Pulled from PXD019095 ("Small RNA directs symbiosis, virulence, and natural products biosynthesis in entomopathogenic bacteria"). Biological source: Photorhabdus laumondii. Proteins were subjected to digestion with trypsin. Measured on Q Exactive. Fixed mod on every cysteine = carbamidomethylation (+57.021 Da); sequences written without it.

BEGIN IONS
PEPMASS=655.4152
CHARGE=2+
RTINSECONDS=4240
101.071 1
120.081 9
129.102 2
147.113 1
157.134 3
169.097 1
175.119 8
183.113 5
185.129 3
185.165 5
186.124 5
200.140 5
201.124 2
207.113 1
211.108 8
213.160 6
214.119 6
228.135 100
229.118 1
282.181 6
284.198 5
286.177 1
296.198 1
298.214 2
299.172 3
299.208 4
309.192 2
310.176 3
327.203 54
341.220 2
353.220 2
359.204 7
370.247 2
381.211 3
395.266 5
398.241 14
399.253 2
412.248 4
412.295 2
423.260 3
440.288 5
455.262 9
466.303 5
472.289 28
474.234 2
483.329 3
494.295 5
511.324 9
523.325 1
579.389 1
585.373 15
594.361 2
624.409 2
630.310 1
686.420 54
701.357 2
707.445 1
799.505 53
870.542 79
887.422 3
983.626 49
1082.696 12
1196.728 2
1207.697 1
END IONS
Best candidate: LNVLAITLPSLR
Match probability: 99%
Elemental formula: C60H108N16O16 | Precursor mass error: +2.2 ppm | Intensity explained: 89% | Cleavages seen: 9 of 11 | Protein's organism: Photorhabdus laumondii | Measured neutral mass: 1308.816 Da | Residues whose order the peaks leave open: P9-L11
Peak identities:
157.134	internal-LA-CO
175.119	y1+
183.113	internal-SL-H2O
185.129	internal-LA
185.165	internal-VL-CO
186.124	internal-NV-CO
200.140	a2+
201.124	internal-SL
211.108	b2-NH3+
213.160	internal-VL
214.119	internal-NV
228.135	b2+
284.198	internal-VLA
286.177	internal-AIT
298.214	internal-LAI
299.208	a3+
309.192	b3-H2O+
310.176	b3-NH3+
327.203	b3+
398.241	internal-NVLA
412.295	a4+
423.260	b4-NH3+
440.288	b4+
455.262	y4-NH3+
472.289	y4+
483.329	a5+
494.295	b5-NH3+
511.324	b5+
585.373	y5+
624.409	b6+
686.420	y6+
707.445	b7-H2O+
799.505	y7+
870.542	y8+
983.626	y9+
1082.696	y10+
1196.728	y11+